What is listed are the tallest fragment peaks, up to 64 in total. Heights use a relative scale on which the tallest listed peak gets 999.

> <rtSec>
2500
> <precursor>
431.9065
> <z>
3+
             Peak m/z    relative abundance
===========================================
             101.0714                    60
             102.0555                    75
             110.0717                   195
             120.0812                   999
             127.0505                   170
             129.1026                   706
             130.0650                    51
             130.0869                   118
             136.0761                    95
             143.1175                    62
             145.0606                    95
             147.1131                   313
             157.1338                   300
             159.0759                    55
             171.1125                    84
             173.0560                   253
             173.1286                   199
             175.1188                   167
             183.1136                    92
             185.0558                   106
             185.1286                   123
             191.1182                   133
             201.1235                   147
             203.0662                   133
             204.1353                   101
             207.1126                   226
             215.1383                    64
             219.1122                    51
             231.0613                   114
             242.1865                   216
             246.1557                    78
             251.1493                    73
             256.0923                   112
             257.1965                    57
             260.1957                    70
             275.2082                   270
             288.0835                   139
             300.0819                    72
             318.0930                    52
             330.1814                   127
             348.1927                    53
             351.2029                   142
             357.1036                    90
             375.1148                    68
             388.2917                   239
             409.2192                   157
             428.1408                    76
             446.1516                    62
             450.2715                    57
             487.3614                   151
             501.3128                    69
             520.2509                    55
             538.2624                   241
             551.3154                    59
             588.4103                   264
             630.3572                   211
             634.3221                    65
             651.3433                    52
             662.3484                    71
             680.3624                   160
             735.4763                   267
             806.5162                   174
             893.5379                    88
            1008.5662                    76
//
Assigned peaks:
imm F: 120.0812
y1-H2O: 129.1026
y1-NH3: 130.0869
a2: 143.1175
y1: 147.1131
b2: 171.1125
y2-H2O: 257.1965
y2: 275.2082
GDD internal: 288.0835
DDS-H2O internal: 300.0819
DDS internal: 318.0930
FTV-H2O internal: 330.1814
FTV internal: 348.1927
GDDS internal: 375.1148
y3: 388.2917
y4: 487.3614
y5: 588.4103
y6: 735.4763
y7: 806.5162
y8: 893.5379
y9: 1008.5662
Best candidate: IGDDSAFTVLKK
Estimated confidence: 0.99
Mods: none
Explained intensity: 46%
Bonds covered: 10 of 11
Residues the ladder does not order: I1-G2

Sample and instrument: Taxon: Homo sapiens. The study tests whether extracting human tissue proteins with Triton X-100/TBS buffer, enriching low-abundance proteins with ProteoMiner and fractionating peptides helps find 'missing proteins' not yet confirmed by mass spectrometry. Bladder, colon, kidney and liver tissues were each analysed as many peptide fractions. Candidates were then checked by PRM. Conditions of this sample: material: liver tissue; method: LC-MS/MS, Q Exactive HF. Fragmented using HCD.